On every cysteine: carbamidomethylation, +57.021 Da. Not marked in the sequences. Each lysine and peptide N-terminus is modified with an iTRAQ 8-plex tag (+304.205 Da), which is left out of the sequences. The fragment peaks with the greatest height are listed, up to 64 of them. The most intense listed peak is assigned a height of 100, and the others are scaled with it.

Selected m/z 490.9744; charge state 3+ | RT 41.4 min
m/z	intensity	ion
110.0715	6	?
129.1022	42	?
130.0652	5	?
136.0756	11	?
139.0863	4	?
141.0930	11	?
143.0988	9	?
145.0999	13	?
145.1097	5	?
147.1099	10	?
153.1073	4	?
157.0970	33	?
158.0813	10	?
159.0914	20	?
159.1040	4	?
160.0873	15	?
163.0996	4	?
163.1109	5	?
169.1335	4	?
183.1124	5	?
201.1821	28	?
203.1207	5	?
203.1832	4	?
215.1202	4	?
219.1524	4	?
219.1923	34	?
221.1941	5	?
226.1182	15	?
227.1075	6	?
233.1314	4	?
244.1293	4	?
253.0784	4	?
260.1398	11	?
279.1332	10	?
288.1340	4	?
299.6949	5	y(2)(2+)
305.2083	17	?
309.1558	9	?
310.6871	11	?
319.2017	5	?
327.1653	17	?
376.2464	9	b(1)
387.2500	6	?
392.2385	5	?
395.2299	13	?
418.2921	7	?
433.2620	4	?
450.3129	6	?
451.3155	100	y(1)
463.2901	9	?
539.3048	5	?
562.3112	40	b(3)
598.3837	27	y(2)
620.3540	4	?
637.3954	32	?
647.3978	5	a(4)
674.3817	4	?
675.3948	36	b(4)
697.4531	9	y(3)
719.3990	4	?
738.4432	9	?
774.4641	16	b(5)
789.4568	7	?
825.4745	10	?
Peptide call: AGEIVVFK (confidence 99%)
Mass error: -3.6 ppm | Bond coverage: 6 of 7 | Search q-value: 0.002 | Source protein: Signal peptidase complex catalytic subunit SEC11 (C7M84_004526, A0A423UAZ2) | Residues the ladder does not order: G2-E3

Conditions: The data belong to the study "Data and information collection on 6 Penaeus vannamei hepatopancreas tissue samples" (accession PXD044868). Sample source (organism): Penaeus vannamei. Sample conditions: material: hepatopancreas; treatment: white spot syndrome virus infection; time: 12 h post infection. Digestion of the proteins employed trypsin. Spectrometer: Q Exactive HF.